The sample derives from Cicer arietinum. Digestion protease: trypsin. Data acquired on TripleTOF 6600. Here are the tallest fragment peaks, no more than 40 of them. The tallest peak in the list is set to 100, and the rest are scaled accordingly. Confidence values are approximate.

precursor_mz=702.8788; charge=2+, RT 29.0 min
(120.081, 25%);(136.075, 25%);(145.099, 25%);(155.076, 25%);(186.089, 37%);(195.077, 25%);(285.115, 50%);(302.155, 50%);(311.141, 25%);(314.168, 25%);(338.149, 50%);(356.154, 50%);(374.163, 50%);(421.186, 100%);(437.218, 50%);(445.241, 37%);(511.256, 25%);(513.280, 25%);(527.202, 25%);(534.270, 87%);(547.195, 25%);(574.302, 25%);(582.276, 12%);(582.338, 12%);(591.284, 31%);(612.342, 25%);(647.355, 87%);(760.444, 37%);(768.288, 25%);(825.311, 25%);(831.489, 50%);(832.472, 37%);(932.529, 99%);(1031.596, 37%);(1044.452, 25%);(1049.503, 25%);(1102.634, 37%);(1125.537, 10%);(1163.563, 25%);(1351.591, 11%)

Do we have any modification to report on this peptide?
Yes, the peptide is modified: carbamidomethylation on C13.

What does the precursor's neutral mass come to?
1403.743 Da, i.e. (m/z − 1.00728) × 2.

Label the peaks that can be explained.
285.115 [b4-H2O+], 356.154 [b5-H2O+], 374.163 [b5+], 421.186 [y3+], 534.270 [y4+], 647.355 [y5+], 760.444 [y6+], 831.489 [y7+], 932.529 [y8+], 1031.596 [y9+], 1102.634 [y10+]

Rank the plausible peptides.
GGSTAVTAILINC[Carbamidomethyl]K
Match probability: 99%
Other candidates: none

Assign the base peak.
m/z 421.186 = y3+; the last 3 residues (NCK), charge 1+.

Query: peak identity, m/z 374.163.
The ion b5+ accounts for m/z 374.163: the first 5 residues (GGSTA), charge 1+.